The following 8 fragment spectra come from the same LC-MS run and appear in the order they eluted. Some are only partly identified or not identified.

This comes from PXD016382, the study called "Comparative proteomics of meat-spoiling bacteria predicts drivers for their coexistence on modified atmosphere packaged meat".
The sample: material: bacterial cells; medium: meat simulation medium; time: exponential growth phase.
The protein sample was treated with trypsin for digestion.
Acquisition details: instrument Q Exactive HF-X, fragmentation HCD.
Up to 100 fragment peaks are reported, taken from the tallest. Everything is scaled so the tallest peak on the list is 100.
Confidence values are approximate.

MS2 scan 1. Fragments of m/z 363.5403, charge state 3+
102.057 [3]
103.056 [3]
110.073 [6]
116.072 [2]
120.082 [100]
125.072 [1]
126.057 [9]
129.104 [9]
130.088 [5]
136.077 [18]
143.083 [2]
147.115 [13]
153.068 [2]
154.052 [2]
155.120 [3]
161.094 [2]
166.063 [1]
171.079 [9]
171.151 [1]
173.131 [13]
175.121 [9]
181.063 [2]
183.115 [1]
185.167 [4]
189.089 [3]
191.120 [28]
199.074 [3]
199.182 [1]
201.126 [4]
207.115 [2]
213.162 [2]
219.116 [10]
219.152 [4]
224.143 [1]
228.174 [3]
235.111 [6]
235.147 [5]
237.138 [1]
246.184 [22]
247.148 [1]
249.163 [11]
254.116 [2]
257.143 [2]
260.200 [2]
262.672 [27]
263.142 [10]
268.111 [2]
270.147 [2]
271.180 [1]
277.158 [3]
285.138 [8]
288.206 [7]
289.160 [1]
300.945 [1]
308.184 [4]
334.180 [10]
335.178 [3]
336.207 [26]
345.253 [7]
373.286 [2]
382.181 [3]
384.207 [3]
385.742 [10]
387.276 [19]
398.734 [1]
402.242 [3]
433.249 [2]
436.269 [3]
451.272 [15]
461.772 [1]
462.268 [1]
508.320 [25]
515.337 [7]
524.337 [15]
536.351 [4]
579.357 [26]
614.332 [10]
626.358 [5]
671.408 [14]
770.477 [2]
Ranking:
- ESTVFHVIR picked at isotope +1 - almost certain
Formula: C49H78N14O14
Intensity explained: 47%
Measured neutral mass: 1087.599 Da (M+1 peak)
Fragment matches: imm(F) at 120.082, y4++ at 262.672, y5++ at 336.207, y3 at 387.276, y4 at 524.337, y5 at 671.408, int TV-CO at 173.131, y6++ at 385.742, y1 at 175.121, int FH at 285.138, y2 at 288.206, imm(H) at 110.073, int VI-CO at 185.167, int VF-CO at 219.152, int TV at 201.126, b2-H2O at 199.074, int VFH at 384.207, a2 at 189.089, y7++ at 436.269, a1 at 102.057, int FH-CO at 257.143, y6 at 770.477, int VI at 213.162, int TV-H2O at 183.115, y2-NH3 at 271.180, int HV at 237.138, int VF at 247.148

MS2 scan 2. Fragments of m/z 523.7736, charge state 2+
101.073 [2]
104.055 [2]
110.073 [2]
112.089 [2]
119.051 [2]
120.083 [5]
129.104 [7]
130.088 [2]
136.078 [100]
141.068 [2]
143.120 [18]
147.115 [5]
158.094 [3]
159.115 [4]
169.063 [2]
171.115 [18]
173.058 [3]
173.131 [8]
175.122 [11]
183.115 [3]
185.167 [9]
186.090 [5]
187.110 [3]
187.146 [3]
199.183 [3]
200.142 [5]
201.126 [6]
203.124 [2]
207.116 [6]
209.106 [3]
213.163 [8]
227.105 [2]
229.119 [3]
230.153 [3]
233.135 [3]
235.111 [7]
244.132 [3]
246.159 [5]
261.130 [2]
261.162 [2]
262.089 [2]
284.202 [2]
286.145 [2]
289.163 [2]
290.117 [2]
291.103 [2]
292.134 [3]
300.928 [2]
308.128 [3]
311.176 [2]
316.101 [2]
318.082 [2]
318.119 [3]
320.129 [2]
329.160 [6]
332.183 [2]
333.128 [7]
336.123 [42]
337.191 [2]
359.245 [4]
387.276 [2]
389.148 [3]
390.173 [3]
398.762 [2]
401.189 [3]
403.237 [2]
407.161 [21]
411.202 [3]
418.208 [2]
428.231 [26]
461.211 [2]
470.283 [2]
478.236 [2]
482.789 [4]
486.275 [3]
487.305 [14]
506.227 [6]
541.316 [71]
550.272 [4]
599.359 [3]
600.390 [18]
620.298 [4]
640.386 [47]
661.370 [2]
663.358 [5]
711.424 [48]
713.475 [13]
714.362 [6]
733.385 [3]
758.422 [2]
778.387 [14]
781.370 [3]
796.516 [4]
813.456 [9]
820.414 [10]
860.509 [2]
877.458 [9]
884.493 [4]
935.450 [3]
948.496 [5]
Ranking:
- DGYAVIVN[-17.0265]GR - more likely than not
Measured neutral mass: 1045.533 Da
Fragment matches: imm(Y) at 136.078, y5 at 541.316, y7 at 711.424, y6 at 640.386, b3 at 336.123, y4 at 428.231, b4 at 407.161, int AV at 171.115, int AV-CO at 143.120, y1 at 175.122, int VI-CO at 185.167, int VI at 213.163, int YA at 235.111, y3 at 329.160, int YA-CO at 207.116, b5 at 506.227, y1-NH3 at 158.094, a3 at 308.128, y4-NH3 at 411.202, b2 at 173.058, b4-H2O at 389.148, int GYA at 292.134, a5 at 478.236, int AVI at 284.202, imm(R-NH3) at 112.089

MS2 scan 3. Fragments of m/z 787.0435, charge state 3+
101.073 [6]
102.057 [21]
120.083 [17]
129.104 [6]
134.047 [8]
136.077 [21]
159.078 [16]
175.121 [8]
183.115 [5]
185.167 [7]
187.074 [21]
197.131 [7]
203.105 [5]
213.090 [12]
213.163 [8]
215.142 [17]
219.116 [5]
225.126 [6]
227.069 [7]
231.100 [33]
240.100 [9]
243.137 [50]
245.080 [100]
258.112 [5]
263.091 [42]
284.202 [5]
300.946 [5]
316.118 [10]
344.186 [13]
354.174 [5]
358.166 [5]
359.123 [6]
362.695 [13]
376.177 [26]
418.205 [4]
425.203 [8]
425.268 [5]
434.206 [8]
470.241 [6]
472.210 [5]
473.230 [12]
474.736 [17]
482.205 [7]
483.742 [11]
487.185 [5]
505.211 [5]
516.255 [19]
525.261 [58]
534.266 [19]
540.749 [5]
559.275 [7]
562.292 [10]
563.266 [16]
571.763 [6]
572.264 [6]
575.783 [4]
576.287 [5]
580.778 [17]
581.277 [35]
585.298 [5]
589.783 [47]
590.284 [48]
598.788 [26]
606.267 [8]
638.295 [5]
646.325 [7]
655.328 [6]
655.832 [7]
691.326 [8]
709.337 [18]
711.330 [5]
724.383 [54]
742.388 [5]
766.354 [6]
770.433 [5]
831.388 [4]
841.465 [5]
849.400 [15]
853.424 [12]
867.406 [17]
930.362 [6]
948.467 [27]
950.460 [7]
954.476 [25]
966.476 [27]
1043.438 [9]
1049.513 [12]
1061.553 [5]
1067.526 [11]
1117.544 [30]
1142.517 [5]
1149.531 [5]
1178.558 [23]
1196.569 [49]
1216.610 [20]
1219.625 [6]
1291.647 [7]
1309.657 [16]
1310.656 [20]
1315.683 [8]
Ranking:
- DAEQQDDQIVVYTEPSDLHR picked at isotope +1 - almost certain
Formula: C99H152N28O39
Intensity explained: 20%
Measured neutral mass: 2358.109 Da (M+1 peak)
Fragment matches: y6 at 724.383, y9 at 1117.544, y8 at 954.476, imm(E) at 102.057, imm(Y) at 136.077, b2 at 187.074, y10 at 1216.610, a2 at 159.078, y6++ at 362.695, y7 at 853.424, b3 at 316.118, b9 at 1043.438, y1 at 175.121, y11 at 1315.683, y9++ at 559.275, b8 at 930.362, imm(Q) at 101.073, y3 at 425.268, b10 at 1142.517

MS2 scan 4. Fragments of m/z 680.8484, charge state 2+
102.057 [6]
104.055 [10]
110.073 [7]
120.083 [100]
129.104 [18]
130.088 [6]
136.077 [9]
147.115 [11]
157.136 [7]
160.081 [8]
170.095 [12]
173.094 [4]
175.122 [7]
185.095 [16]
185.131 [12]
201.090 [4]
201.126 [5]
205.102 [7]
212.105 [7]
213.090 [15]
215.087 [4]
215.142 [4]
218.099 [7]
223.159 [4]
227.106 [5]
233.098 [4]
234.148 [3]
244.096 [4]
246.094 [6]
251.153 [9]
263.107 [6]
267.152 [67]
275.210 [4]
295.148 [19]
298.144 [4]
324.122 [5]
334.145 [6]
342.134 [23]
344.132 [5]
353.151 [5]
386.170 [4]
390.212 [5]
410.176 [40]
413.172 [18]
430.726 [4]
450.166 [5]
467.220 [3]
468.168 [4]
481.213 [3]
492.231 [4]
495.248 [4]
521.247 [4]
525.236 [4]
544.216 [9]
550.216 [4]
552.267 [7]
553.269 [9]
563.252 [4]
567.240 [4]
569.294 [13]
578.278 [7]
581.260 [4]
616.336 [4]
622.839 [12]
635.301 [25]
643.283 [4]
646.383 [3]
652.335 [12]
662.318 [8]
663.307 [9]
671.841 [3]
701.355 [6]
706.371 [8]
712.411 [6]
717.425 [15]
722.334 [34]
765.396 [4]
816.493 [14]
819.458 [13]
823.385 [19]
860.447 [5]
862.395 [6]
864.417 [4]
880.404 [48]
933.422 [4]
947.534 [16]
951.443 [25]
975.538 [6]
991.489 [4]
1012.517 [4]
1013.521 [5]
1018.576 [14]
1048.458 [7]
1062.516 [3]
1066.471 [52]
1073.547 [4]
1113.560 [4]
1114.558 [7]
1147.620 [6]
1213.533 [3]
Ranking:
- DPEAMVAEELKK picked at isotope +1 - highly likely
Formula: C58H98N14O21S
Intensity explained: 22%
Measured neutral mass: 1359.682 Da (M+1 peak)
Fragment matches: b3 at 342.134, y1-H2O at 129.104, b4 at 413.172, y8 at 947.534, a2 at 185.095, b2 at 213.090, y6 at 717.425, y7 at 816.493, y9 at 1018.576, y11++ at 622.839, y1 at 147.115, imm(M) at 104.055, b5 at 544.216, imm(E) at 102.057, y10 at 1147.620, y1-NH3 at 130.088, b3-H2O at 324.122, y2 at 275.210, b6 at 643.283, y5 at 646.383, precursor-NH3++ at 671.841

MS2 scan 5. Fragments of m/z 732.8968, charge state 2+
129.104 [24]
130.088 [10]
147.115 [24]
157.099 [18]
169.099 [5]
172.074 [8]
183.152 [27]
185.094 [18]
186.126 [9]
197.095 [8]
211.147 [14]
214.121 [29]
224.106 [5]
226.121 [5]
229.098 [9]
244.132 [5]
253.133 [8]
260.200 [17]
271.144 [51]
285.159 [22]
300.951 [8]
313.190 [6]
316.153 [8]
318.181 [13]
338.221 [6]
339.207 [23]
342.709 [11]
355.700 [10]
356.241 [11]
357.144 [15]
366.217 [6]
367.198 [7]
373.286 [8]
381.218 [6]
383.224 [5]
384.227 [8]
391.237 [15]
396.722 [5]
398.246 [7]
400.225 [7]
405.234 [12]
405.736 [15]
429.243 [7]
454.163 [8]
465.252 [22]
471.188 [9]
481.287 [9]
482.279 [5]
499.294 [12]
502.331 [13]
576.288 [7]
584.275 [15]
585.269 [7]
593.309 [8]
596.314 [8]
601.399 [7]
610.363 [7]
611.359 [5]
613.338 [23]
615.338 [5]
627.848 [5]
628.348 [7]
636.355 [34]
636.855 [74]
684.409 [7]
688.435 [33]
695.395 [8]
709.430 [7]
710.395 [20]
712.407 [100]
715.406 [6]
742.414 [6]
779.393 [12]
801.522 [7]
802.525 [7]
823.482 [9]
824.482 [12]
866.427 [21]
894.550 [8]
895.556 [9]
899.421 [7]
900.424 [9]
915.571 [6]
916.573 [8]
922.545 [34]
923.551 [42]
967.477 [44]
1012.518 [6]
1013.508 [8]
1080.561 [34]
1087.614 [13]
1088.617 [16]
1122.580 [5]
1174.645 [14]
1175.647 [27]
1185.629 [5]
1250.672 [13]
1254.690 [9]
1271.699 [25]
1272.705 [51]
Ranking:
- VNGLLTSWQFGNK picked at isotope +1 - almost certain
Formula: C67H102N18O19
Intensity explained: 27%
Measured neutral mass: 1463.779 Da (M+1 peak)
Fragment matches: b3 at 271.144, y8 at 967.477, y9 at 1080.561, b2 at 214.121, y1 at 147.115, y1-H2O at 129.104, y4 at 465.252, int NGL at 285.159, y7 at 866.427, y3 at 318.181, y11 at 1250.672, y6 at 779.393, y1-NH3 at 130.088, a2 at 186.126, y5 at 593.309, b4 at 384.227, b3-H2O at 253.133, b2-NH3 at 197.095, int NGLL at 398.246, y5-NH3 at 576.288, b4-NH3 at 367.198, b4-H2O at 366.217, y2-NH3 at 244.132, b11-H2O at 1185.629

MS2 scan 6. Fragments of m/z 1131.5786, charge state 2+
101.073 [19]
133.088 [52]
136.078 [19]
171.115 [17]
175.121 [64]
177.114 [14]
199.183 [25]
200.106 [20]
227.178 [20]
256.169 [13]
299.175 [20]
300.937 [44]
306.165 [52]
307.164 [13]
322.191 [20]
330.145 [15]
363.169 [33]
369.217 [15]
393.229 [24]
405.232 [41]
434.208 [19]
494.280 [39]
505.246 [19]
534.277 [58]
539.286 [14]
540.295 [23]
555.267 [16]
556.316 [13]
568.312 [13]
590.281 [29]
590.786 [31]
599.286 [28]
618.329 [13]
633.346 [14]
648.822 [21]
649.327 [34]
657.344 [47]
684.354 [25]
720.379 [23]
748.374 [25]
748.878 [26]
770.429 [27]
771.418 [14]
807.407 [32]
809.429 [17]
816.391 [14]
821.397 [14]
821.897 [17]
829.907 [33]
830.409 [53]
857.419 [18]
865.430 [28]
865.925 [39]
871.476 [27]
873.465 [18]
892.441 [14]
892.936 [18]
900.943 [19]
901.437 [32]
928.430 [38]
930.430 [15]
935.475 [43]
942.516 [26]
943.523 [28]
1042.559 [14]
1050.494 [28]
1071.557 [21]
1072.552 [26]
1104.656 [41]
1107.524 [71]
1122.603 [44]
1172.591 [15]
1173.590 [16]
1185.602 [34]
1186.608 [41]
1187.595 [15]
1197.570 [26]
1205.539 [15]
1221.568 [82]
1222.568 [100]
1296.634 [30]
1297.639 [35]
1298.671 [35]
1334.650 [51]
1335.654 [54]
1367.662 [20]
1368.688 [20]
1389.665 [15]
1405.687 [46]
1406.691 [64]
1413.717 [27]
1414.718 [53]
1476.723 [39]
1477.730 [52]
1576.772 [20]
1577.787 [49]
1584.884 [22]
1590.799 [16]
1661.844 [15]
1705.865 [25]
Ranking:
- LLSNQQYDLNEATLYTAFR picked at isotope +2 - highly likely
- LLSNQQ[+0.9840]YDLNEATLYTAFR picked at isotope +1 - less likely
The 1 Da shift has two readings: isotope or deamidation.
Formula: C101H154N26O33
Intensity explained: 26%
Source protein: PadR family transcriptional regulator (C122C_0668, A0A9Q3XSP7)
Protein positions: 36-54
Protein's organism: Leuconostoc gasicomitatum
Measured neutral mass: 2261.143 Da (M+2 peak)
Fragment matches under the best match: y1 at 175.121, b7-NH3 at 830.409, y12 isotope at 1414.718, y13 isotope at 1577.787, y5 at 657.344, y10 isotope at 1186.608, y4 at 494.280, y10 at 1185.602, y8 isotope at 943.523, y6 at 770.429, y7 at 871.476, y12 at 1413.717, y8 at 942.516, y9 isotope at 1072.552, a2 at 199.183, y3 at 393.229, y9 at 1071.557, y13 at 1576.772, y2 at 322.191, b2 at 227.178, imm(Y) at 136.078, imm(Q) at 101.073, b12 at 1389.665, int SNQ at 330.145, b5-NH3 at 539.286, b5 at 556.316

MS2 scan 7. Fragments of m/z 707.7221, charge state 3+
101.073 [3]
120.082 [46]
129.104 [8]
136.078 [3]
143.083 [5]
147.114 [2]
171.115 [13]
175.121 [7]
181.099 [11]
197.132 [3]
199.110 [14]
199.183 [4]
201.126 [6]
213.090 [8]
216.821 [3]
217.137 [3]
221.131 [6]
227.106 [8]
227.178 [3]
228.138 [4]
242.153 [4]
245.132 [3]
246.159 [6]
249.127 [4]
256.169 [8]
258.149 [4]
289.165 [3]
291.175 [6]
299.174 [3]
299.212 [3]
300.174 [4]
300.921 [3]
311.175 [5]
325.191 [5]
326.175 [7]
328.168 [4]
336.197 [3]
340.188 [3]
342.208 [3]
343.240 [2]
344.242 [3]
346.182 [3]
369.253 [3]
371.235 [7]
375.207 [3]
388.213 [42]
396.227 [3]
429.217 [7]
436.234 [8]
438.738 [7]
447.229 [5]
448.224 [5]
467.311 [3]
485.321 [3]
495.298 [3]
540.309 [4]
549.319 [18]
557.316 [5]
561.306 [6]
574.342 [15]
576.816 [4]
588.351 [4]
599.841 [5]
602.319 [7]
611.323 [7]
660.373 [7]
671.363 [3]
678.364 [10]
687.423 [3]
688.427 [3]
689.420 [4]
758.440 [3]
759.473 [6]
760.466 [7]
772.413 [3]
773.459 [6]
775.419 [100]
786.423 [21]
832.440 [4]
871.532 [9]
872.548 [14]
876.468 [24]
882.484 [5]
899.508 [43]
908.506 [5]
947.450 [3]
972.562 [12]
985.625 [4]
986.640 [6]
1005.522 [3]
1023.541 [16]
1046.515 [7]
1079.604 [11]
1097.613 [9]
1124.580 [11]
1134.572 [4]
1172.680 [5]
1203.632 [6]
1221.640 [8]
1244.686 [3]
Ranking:
- KAVQFPDLPTFTPELFNR picked at isotope +1 - almost certain
Formula: C100H150N24O27
Intensity explained: 68%
Measured neutral mass: 2120.144 Da (M+1 peak)
Fragment matches: y6 at 775.419, imm(F) at 120.082, b8 at 899.508, y6++ at 388.213, y7 at 876.468, b7 at 786.423, y4 at 549.319, y8 at 1023.541, b5 at 574.342, int PT at 199.110, int AV at 171.115, b10-H2O at 1079.604, int PT-H2O at 181.099, y9 at 1124.580, y5 at 678.364, b10 at 1097.613, int PD at 213.090, y3 at 436.234, int PE at 227.106, y10 at 1221.640, y7++ at 438.738, y10-H2O++ at 602.319, y1 at 175.121, y10++ at 611.323, int PDL at 326.175, y10-H2O at 1203.632, int TF-CO at 221.131, b5-NH3 at 557.316, b8-NH3 at 882.484, int PTFT at 447.229, int TF at 249.127, b10-H2O++ at 540.309, int PTF-H2O at 328.168, int VQ at 228.138, int AVQ at 299.174, y2 at 289.165, b3 at 299.212, b11 at 1244.686, int FP at 245.132, imm(Q) at 101.073, int FP-CO at 217.137, int PTF at 346.182, y8-H2O at 1005.522, int VQF at 375.207, int PEL at 340.188, b6++ at 336.197

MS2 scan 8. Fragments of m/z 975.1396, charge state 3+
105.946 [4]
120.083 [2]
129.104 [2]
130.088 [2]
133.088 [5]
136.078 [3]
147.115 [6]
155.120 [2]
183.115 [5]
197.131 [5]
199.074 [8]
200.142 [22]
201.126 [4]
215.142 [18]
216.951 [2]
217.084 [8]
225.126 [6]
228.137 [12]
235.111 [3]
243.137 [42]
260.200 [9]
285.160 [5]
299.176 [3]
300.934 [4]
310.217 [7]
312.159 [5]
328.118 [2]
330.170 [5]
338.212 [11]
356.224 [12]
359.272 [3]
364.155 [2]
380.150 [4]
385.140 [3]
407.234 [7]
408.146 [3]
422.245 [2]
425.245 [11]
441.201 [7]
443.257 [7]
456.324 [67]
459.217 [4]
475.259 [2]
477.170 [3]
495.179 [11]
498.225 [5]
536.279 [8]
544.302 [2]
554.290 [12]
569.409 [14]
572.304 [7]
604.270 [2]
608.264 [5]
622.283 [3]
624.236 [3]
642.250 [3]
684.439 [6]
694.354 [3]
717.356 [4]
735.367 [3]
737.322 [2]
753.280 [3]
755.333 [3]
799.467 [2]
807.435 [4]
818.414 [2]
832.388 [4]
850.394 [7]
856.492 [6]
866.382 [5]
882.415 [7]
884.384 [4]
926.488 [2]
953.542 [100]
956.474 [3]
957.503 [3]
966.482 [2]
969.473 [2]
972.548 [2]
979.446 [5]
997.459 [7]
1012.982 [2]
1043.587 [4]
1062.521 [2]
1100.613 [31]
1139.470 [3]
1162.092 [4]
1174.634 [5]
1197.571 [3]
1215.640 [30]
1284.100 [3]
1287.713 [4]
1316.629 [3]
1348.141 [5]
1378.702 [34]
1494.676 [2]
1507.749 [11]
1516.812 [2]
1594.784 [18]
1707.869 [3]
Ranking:
- NLGADEAQVFEAHLMVLSDPEM[+15.9949]SGAFK picked at isotope +1 - highly likely
Formula: C127H196N32O43S2
Intensity explained: 11%
Measured neutral mass: 2922.397 Da (M+1 peak)
Fragment matches: a2 at 200.142, b2 at 228.137, y8 at 882.415, y1 at 147.115, b3 at 285.160, y25++ at 1348.141, y3++ at 183.115, y23++ at 1284.100, y11 at 1197.571, y1-NH3 at 130.088, y18++ at 1012.982, imm(F) at 120.083, y1-H2O at 129.104, y8-CH4SO at 818.414, y4 at 422.245, y19++ at 1062.521